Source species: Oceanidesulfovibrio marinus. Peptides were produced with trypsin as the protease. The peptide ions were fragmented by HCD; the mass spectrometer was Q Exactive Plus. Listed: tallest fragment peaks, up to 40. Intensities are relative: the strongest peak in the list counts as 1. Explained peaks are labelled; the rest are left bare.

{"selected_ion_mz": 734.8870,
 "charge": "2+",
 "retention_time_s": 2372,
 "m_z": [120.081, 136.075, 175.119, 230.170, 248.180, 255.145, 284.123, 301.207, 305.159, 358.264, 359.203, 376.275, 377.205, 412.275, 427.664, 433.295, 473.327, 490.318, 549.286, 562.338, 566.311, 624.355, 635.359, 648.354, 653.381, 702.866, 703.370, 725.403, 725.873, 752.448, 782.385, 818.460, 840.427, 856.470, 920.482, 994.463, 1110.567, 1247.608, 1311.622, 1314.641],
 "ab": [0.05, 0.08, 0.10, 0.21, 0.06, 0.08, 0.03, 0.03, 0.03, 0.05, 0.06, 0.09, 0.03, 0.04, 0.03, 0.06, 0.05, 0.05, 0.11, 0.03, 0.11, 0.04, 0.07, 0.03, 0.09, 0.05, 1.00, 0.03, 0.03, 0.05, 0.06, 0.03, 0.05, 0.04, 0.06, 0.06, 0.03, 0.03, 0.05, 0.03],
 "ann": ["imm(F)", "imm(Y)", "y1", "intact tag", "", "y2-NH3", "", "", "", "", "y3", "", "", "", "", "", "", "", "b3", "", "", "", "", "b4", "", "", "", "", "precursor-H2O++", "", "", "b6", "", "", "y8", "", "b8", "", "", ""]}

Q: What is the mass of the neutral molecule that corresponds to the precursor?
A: Applying (m/z − 1.00728) × 2 yields 1467.759 Da.

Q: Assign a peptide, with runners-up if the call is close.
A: (+229.16)-GFDVLGYESPR
Confidence in the match: 99%

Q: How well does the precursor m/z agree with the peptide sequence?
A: The m/z should be 734.8853 in theory, so the error is +2.3 ppm.